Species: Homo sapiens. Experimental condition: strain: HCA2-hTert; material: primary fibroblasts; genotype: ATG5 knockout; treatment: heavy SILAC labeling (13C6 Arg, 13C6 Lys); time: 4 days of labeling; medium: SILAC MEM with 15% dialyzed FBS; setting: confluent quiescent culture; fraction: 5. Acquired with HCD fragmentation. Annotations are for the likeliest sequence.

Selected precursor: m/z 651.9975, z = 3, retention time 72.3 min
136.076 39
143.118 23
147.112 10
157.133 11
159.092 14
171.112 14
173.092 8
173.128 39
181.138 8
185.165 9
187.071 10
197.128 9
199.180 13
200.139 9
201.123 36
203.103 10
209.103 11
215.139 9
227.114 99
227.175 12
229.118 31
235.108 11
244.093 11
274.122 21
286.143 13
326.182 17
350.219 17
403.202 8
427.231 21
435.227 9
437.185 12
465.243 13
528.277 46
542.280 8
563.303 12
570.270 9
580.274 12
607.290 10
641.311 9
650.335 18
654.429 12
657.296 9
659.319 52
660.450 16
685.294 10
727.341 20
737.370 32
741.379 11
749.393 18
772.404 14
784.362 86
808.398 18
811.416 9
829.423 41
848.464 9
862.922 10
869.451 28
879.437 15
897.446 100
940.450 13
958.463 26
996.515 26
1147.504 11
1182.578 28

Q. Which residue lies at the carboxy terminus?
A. A, alanine.

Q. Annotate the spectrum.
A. {"y2": 227.114, "y3": 326.182, "y4": 427.231, "y5": 528.277, "y6": 659.319, "y7": 772.404, "y8": 829.423, "y9": 958.463, "b3": 350.219, "b4": 465.243, "b5": 580.274, "b6": 727.341, "b7": 784.362, "b8": 897.446, "b9": 996.515, "b11": 1182.578, "y2-H2O": 209.103, "y6-H2O": 641.311, "y8-H2O": 811.416, "y9-H2O": 940.450, "b8-H2O": 879.437, "a2": 185.165, "a8": 869.451, "internal-GI-CO": 143.118, "internal-GI": 171.112, "internal-TV-CO": 173.128, "internal-EG": 187.071, "internal-TV": 201.123, "internal-TT": 203.103, "internal-VE": 229.118, "internal-GLMT": 403.202}

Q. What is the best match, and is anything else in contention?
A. VIHDN[Deamidated]FGIVEGLMTTVHA
Match probability: 99%
Not ruled out: none found

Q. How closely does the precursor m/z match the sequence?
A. m/z calculated: 651.9961. Resulting error: +2.1 ppm.

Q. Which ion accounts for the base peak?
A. What appears at m/z 897.446 is b8, namely the first 8 residues (VIHDNFGI), charge 1+.